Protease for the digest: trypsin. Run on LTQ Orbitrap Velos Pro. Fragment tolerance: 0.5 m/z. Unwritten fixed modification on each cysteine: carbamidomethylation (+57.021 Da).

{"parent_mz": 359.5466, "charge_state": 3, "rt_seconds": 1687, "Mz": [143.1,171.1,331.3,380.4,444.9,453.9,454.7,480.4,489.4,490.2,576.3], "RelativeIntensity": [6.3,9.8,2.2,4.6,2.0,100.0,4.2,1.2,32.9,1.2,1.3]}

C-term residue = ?
R (arginine).

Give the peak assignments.
331.3 y2 +RR
380.4 y6^2
453.9 y7^2 +F
489.4 y8^2 +A
171.1 b2 +VA
444.9 y7-H2O^2
143.1 a2

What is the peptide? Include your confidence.
#1 VAFTVLDRR, probability 0.99

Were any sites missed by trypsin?
Total missed: 1 (after R8).